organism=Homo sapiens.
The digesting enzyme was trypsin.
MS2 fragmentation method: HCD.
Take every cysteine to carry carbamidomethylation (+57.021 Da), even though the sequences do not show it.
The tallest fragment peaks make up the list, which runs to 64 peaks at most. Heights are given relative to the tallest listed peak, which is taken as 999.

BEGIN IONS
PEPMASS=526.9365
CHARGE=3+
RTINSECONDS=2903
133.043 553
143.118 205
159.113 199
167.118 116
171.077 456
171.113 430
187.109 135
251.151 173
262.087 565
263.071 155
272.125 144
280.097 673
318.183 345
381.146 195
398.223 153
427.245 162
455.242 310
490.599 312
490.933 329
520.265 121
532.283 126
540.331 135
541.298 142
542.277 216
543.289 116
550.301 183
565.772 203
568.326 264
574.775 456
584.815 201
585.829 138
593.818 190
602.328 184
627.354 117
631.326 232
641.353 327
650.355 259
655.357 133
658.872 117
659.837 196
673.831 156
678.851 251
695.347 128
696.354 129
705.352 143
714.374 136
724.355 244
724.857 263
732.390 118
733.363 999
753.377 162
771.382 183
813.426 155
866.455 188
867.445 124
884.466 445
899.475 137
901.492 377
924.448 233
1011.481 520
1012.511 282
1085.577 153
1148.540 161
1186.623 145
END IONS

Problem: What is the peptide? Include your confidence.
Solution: LGFLHSGTAKSVTCT
Conf.: confident
Alternatives: none in contention

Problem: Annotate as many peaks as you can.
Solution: 280.097 is y2; 381.146 is y3; 695.347 is y6; 924.448 is y9; 1011.481 is y10; 1148.540 is y11; 574.775 is y11++; 733.363 is y14++; 171.113 is b2; 318.183 is b3; 568.326 is b5; 655.357 is b6; 813.426 is b8; 884.466 is b9; 550.301 is b11++; 650.355 is b13++; 262.087 is y2-H2O; 565.772 is y11-H2O++; 724.355 is y14-H2O++; 866.455 is b9-H2O; 541.298 is b11-H2O++; 641.353 is b13-H2O++; 143.118 is a2; 540.331 is a5; 159.113 is internal SV-CO; 187.109 is internal SV; 251.151 is internal LH; 398.223 is internal FLH; 455.242 is internal GFLH; 133.043 is imm. C(cam); 724.857 is y14-H2O++ isotope

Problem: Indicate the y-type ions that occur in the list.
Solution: y2, y3, y6, y9, y10, y11 and y14.